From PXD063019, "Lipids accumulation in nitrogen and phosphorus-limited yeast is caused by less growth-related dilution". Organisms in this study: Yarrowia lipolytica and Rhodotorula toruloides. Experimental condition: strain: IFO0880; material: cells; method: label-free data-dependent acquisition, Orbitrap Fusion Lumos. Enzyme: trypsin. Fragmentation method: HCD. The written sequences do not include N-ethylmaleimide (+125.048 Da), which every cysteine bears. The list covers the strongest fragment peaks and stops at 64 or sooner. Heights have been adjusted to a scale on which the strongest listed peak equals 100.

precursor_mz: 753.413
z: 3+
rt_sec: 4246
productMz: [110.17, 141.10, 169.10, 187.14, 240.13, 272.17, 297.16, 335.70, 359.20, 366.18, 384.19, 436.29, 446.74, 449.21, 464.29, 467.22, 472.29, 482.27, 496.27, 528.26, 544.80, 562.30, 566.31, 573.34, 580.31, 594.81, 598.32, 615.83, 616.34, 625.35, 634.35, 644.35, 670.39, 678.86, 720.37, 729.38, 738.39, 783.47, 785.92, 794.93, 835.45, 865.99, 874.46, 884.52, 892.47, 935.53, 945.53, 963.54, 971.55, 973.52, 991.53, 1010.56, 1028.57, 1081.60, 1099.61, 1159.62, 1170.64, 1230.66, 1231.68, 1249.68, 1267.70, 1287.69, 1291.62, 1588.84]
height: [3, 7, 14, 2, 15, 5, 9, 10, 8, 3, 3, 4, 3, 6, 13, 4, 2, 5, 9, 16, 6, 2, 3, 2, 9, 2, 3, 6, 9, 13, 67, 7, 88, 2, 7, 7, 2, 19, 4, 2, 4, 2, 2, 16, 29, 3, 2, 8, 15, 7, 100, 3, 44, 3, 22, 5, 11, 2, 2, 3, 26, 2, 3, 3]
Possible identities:
* AFAHTPPLGVPAAGSTLPTLSPR (firm)
Modified residues: none; Chemical formula: C103H164N28O29; Calculated mass: 2257.2219 Da; Explained intensity: 91%; Bond coverage: 15 of 22; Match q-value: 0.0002
Fragment matches: 272.17 y2+; 359.20 y3+; 472.29 y4+; 573.34 y5+; 670.39 y6+; 335.70 y6++; 783.47 y7+; 884.52 y8+; 971.55 y9+; 1028.57 y10+; 1099.61 y11+; 1170.64 y12+; 1267.70 y13+; 634.35 y13++; 865.99 y18++; 528.26 b5+; 835.45 b8+; 892.47 b9+; 446.74 b9++; 991.53 b10+; 496.27 b10++; 544.80 b11++; 1159.62 b12+; 580.31 b12++; 1230.66 b13+; 615.83 b13++; 1287.69 b14+; 644.35 b14++; 738.39 b16++; 1588.84 b17+; 794.93 b17++; 1010.56 y10-H2O+; 1081.60 y11-H2O+; 1249.68 y13-H2O+; 625.35 y13-H2O++; 874.46 b9-H2O+; 973.52 b10-H2O+; 678.86 b15-H2O++; 729.38 b16-H2O++; 785.92 b17-H2O++; 963.54 a10+; 141.10 int(PA-CO); 169.10 int(PA); 240.13 int(PAA); 297.16 int(PAAG); 384.19 int(PAAGS); 464.29 int(PPLGV)